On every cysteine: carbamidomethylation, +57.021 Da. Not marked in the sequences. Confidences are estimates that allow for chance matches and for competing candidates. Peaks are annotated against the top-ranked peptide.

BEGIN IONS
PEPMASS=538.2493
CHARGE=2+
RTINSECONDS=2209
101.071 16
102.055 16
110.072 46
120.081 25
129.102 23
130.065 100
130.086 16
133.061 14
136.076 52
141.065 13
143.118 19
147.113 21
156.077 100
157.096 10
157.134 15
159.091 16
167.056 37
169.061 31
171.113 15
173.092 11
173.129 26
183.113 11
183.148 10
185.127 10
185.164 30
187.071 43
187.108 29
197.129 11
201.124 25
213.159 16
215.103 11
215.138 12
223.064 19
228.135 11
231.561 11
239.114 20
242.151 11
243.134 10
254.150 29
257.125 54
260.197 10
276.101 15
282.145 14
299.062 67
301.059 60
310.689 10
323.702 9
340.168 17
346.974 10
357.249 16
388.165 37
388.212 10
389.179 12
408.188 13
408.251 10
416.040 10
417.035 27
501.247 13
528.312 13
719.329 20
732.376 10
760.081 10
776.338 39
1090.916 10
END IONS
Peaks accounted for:
156.077,y1
257.125,y2
110.072,Imm-H
187.071,b2
776.338,y7
388.165,y3
169.061,b2-H2O
239.114,y2-H2O
102.055,a1
276.101,int GSM
282.145,b3-H2O
501.247,y4
228.135,int GIG
Peptide call: EGIGSMIMTH (high, 99%)
Modifications: none
Matched intensity: 30%
Bonds covered: 6 of 9
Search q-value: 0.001
Neutral mass: 1074.484 Da
Order not shown by the fragments: E1-G2, G4-M6

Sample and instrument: The protein sample was treated with trypsin for digestion. The instrument in this experiment was Q Exactive HF; ions were fragmented by HCD.